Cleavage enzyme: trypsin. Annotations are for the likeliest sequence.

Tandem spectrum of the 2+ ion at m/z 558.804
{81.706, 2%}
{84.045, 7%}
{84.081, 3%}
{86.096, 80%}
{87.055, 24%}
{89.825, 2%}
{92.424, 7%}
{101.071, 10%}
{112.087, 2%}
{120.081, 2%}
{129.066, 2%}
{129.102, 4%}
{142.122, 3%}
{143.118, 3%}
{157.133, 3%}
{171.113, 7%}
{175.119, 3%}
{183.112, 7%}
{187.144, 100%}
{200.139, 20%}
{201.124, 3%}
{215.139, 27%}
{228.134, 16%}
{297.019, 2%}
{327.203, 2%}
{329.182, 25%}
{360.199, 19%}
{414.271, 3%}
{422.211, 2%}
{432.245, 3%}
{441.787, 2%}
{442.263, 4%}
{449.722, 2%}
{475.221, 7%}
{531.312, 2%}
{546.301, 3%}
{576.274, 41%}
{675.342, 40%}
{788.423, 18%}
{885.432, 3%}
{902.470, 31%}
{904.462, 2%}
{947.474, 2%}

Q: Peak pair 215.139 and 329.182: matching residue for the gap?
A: Difference 114.043, in line with asparagine (N) (residue mass 114.043).

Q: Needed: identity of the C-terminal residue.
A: R = arginine.

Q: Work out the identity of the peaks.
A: y1+ +R at 175.119, y3+ +AN at 360.199, y4+ +D at 475.221, y5+ +T at 576.274, y6+ +V at 675.342, y7+ +L at 788.423, y8+ +N at 902.470, b2+ +TL at 215.139, b3+ +N at 329.182, b4+ +L at 442.263, a2+ at 187.144, a4+ at 414.271, int. VT-H2O at 183.112, int. LN-CO at 200.139, int. VT at 201.124, int. LN at 228.134, int. NLV at 327.203, immonium L/I at 86.096, immonium N at 87.055, immonium R-NH3 at 112.087

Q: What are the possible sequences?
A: TLNLVTDANR
Confidence: 99%

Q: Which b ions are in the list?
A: b2, b3 and b4.

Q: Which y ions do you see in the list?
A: y1, y3, y4, y5, y6, y7 and y8.

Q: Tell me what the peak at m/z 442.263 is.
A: m/z 442.263 is identified as b4+, representing the first 4 residues (TLNL), charge 1+.

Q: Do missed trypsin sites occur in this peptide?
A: No site was missed.